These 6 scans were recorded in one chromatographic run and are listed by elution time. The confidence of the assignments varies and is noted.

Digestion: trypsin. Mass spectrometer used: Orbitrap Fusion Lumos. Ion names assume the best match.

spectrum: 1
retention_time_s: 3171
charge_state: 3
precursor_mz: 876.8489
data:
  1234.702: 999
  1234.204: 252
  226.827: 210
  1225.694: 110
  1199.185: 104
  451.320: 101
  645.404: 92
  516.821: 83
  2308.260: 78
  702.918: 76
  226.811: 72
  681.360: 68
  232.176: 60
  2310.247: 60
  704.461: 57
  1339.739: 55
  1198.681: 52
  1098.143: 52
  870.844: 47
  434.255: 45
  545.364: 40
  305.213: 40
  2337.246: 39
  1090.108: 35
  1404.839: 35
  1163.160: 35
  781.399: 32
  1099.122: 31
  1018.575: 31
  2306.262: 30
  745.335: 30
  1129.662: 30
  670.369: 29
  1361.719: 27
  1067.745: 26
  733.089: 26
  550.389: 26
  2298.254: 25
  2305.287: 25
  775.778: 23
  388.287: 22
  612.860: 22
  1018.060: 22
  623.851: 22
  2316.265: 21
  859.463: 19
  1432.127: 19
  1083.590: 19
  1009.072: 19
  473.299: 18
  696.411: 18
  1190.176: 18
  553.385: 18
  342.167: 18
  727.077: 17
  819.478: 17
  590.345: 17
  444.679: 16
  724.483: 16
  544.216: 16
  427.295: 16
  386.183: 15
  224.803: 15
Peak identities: 451.32 (y1 +K(+304.21)) | 1067.75 (y4 +ALK(+304.21)) | 645.40 (y6(2+) +AE(+21.98)) | 1404.84 (y7 +D) | 702.92 (y7(2+)) | 1098.14 (y12(2+)) | 434.26 (b1 +(+304.21)-E) | 590.35 (b3 +GV) | 612.86 (b6(2+) +SK(+304.21)D) | 1339.74 (b7 +D) | 670.37 (b7(2+)) | 781.40 (b9(2+) +AE(+21.98)) | 870.84 (precursor-H2O(3+)) | 305.21 (whole tag)
Peptide: (+304.21)-EGVSK(+304.21)DDAEALK(+304.21)K(+304.21) and a sodium ion in place of a proton (+21.982 Da), position not fixed by the fragments
Match confidence: 0.90
Alternatives: n/a

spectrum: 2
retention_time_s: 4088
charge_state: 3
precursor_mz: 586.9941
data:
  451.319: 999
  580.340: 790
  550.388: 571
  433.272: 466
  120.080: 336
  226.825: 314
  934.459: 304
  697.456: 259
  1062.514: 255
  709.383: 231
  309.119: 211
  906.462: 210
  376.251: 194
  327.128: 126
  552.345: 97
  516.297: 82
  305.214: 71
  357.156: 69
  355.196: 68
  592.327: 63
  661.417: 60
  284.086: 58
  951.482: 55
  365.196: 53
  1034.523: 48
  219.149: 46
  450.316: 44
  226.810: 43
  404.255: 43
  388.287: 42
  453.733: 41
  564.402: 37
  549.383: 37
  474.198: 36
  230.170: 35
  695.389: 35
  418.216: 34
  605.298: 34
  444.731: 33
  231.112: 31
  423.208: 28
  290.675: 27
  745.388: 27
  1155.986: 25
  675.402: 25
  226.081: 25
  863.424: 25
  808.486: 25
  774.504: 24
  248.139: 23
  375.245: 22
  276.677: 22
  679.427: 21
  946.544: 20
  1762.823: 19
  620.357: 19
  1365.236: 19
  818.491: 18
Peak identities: 451.32 (y1 +K(+304.21)) | 550.39 (y2 +V) | 697.46 (y3 +F) | 376.25 (b1 +(+304.21)-A) | 433.27 (b2 +G) | 580.34 (b3 +F) | 709.38 (b4 +E) | 863.42 (b6 +N(-17.03)G) | 934.46 (b7 +A) | 1062.51 (b8 +Q) | 808.49 (y4-NH3) | 552.35 (a3) | 906.46 (a7) | 1034.52 (a8) | 226.08 (internal N(-17.03)GA) | 284.09 (internal EN(-17.03)G) | 120.08 (F immonium) | 305.21 (whole tag)
Peptide: (+304.21)-AGFEN(-17.03)GAQFVK(+304.21)
Match confidence: 0.65
Alternatives: (+304.21)-AGFENGAQ(-17.03)FVK(+304.21) [0.05]
These differ only in where the modification sits.

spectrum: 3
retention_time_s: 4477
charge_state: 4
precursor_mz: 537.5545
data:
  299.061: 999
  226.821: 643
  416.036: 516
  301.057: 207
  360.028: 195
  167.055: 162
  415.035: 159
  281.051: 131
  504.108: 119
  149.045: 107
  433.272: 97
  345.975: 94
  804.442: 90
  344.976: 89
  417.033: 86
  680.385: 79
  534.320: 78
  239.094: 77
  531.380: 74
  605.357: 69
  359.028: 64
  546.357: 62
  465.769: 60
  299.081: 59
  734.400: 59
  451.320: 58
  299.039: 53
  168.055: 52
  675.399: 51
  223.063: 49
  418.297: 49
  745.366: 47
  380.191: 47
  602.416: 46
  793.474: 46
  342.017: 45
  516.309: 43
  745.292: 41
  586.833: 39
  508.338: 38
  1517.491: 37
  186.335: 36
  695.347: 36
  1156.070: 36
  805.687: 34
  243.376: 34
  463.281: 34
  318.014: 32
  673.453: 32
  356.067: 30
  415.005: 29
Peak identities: 451.32 (y1 +K(+304.21)) | 508.34 (y2 +G) | 680.39 (y4 +GN(+0.98)) | 793.47 (y5 +L) | 465.77 (y6(2+) +H) | 586.83 (y8(2+) +LE) | 433.27 (b2 +(+304.21)-GA) | 534.32 (b3 +T) | 605.36 (b4 +A) | 734.40 (b5 +E) | 516.31 (b3-H2O)
Peptide: (+304.21)-GATAEQLLEHLGN(+0.98)GK(+304.21)
Match confidence: 0.85
Alternatives: n/a
Mods: a TMTpro tag on the N-terminus, deamidation on N13 and a TMTpro tag on K15; Molecular formula: C81[13C]14H157N21[15N]4O30; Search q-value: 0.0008; Residues the ladder does not order: G1-A2, Q6-L7, L8-E9, G12-N13

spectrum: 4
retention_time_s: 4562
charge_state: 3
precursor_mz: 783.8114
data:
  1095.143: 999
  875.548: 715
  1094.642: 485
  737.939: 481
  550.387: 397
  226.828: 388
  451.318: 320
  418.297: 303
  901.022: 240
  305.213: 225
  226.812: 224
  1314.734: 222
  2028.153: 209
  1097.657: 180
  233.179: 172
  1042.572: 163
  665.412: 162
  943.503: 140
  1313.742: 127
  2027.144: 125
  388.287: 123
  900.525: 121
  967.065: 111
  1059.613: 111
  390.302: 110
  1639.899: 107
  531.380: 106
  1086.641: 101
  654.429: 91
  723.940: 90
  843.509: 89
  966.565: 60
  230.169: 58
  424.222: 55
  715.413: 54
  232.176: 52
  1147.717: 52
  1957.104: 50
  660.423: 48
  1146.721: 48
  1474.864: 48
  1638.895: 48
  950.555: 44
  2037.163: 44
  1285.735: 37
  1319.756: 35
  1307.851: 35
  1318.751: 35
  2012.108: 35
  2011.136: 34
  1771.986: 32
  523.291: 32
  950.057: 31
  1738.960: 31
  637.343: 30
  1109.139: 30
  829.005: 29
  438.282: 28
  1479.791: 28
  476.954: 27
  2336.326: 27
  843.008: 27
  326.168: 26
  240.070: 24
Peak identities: 451.32 (y1 +K(+304.21)) | 550.39 (y2 +V) | 665.41 (y3 +D) | 875.55 (y5 +PL) | 438.28 (y5(2+)) | 1307.85 (y6 +K(+304.21)) | 654.43 (y6(2+)) | 966.57 (y12(2+)) | 418.30 (b1 +(+304.21)-I) | 531.38 (b2 +L) | 660.42 (b3 +E) | 943.50 (b6 +N(-17.03)GE) | 1042.57 (b7 +V) | 1474.86 (b8 +K(+304.21)) | 737.94 (b8(2+)) | 843.01 (b10(2+) +PL) | 900.53 (b11(2+) +D) | 950.06 (b12(2+) +V) | 901.02 (y11-H2O(2+)) | 390.30 (a1) | 326.17 (internal PLD) | 305.21 (whole tag) | 950.56 (b12(2+) M+1) | 967.07 (y12(2+) M+1)
Peptide: (+304.21)-ILEN(-17.03)GEVK(+304.21)PLDVK(+304.21)
Match confidence: 0.70
Alternatives: n/a

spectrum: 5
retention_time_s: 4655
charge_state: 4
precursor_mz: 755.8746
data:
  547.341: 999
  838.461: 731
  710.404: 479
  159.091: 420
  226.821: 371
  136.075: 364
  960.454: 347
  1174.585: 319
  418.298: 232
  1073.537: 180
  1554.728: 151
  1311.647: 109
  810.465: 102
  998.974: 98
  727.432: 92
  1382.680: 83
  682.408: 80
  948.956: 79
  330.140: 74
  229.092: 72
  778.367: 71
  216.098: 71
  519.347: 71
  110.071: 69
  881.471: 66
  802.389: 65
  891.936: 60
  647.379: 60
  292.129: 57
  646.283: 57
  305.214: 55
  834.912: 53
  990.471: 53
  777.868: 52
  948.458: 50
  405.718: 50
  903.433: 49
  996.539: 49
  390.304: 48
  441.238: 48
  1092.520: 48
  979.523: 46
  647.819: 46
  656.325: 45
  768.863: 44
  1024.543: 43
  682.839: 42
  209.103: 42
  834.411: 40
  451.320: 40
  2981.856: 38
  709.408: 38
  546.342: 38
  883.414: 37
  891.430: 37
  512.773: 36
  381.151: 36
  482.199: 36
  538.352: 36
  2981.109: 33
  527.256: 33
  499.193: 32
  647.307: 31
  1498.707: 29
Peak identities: 646.28 (y6) | 802.39 (y7 +R) | 903.43 (y8 +T) | 960.45 (y9 +G) | 1073.54 (y10 +I) | 1174.59 (y11 +T) | 1311.65 (y12 +H) | 656.33 (y12(2+)) | 1382.68 (y13 +A) | 1554.73 (y15 +GD) | 777.87 (y15(2+)) | 834.41 (y16(2+) +I) | 891.43 (y17(2+) +N) | 948.46 (y18(2+) +N) | 998.97 (y19(2+) +T) | 418.30 (b1 +(+304.21)-L) | 547.34 (b2 +E) | 710.40 (b3 +Y) | 838.46 (b4 +Q) | 1024.54 (b5 +W) | 682.84 (y13-H2O(2+)) | 768.86 (y15-H2O(2+)) | 990.47 (y19-NH3(2+)) | 390.30 (a1) | 519.35 (a2) | 682.41 (a3) | 810.47 (a4) | 996.54 (a5) | 209.10 (internal AH) | 216.10 (internal TN) | 229.09 (internal NN) | 292.13 (internal YQ) | 330.14 (internal TNN) | 381.15 (internal GDAH) | 110.07 (H immonium) | 136.08 (Y immonium) | 159.09 (W immonium) | 305.21 (whole tag) | 778.37 (y15(2+) M+1) | 834.91 (y16(2+) M+1) | 891.94 (y17(2+) M+1) | 948.96 (y18(2+) M+1)
Peptide: (+304.21)-LEYQWTNNIGDAHTIGTRPDNGML
Match confidence: 0.99
Alternatives: n/a
Mods: a TMTpro tag on the N-terminus; Molecular formula: C125[13C]7H203N35[15N]2O42S; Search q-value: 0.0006; Residues the ladder does not order: G10-D11, P19-L24

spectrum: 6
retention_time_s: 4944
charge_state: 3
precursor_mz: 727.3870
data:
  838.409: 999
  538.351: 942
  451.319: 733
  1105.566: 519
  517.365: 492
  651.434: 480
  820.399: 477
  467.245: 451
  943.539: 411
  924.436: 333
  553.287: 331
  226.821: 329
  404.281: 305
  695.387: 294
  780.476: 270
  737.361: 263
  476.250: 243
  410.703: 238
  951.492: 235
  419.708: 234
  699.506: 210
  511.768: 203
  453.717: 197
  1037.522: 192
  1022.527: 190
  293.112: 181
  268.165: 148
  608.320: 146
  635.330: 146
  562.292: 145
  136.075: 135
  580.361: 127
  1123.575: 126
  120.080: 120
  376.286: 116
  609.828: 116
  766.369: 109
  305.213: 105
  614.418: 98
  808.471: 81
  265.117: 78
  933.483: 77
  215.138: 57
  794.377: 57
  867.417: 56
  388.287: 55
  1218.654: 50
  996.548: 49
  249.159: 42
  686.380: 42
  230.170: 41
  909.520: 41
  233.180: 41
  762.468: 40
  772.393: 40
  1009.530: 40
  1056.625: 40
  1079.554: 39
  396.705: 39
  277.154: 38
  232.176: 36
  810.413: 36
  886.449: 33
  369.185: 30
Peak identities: 451.32 (y1 +K(+304.21)) | 580.36 (y2 +E) | 695.39 (y3 +D) | 808.47 (y4 +I) | 909.52 (y5 +T) | 996.55 (y6 +S) | 635.33 (b3 +(+304.21)-SN(+0.98)Q) | 766.37 (b4 +M) | 867.42 (b5 +T) | 924.44 (b6 +G) | 1037.52 (b7 +L) | 1009.53 (a7) | 120.08 (F immonium) | 305.21 (whole tag)
Peptide: (+304.21)-SN(+0.98)QMTGLFSTIDEK(+304.21)
Match confidence: 0.65
Alternatives: (+304.21)-SNQ(+0.98)MTGLFSTIDEK(+304.21) [0.30]
These differ only in where the modification sits.